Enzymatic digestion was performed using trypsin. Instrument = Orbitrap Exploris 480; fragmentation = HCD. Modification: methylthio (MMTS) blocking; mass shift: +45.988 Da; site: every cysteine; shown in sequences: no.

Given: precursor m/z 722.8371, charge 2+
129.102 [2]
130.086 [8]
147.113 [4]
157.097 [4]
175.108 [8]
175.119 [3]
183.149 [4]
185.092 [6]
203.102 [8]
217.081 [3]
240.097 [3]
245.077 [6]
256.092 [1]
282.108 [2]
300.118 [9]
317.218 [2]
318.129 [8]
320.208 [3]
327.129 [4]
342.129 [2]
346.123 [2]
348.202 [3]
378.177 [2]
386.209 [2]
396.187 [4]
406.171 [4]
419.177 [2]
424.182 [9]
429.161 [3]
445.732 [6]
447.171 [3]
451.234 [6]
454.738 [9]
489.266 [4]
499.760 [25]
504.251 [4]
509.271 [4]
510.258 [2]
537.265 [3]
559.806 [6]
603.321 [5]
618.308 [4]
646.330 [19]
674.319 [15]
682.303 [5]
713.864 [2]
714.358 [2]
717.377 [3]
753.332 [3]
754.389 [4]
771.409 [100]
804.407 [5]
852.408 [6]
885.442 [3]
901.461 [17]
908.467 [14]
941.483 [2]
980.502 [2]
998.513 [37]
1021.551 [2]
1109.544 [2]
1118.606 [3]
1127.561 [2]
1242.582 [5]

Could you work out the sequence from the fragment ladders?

Precursor m/z 722.8371, charge 2+, neutral mass 1443.660 Da.

The y ions, taken from the C-terminus, build up from water plus a proton (19.018):
y1 147.113: +128.095 = K
y3 317.218: +170.105 = a gap that fits A + V, or G + L/I (order open)
y5 489.266: +172.048 = a gap that fits D + G (order open)
y6 618.308: +129.042 = E
y7 717.377: +99.069 = V
y8 804.407: +87.030 = S
y9 901.461: +97.054 = P
y10 998.513: +97.052 = P
y11 1127.561: +129.048 = E
y12 1242.582: +115.021 = D
Remainder from the last y ion to MH+: 202.08 = a gap that fits A + M, or T + T (order open)

b series, N-terminal residue first, counted from a proton (1.007):
b2 203.102: +202.095 = a gap that fits A + M, or T + T (order open)
b3 318.129: +115.027 = D
b4 447.171: +129.042 = E

From these steps alone: {202.095}DEPPSVE{172.048}{170.105}K.

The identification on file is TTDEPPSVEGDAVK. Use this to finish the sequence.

TT accounts for the 202.095 gap (calc. 202.095).
GD accounts for the 172.048 gap (calc. 172.048).
AV accounts for the 170.105 gap (calc. 170.106).
The peptide's calculated mass is 1443.673 Da.

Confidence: 90%
Ions assigned: 147.113 y1, 317.218 y3, 489.266 y5, 618.308 y6, 717.377 y7, 804.407 y8, 901.461 y9, 451.234 y9(2+), 998.513 y10, 499.760 y10(2+), 1127.561 y11, 1242.582 y12, 203.102 b2, 318.129 b3, 447.171 b4, 129.102 y1-18, 130.086 y1-17, 980.502 y10-18, 1109.544 y11-18, 185.092 b2-18, 300.118 b3-18, 429.161 b4-18, 175.108 a2, 419.177 a4, 342.129 int. DEP, 346.123 int. TDE, 510.258 int. PPSVE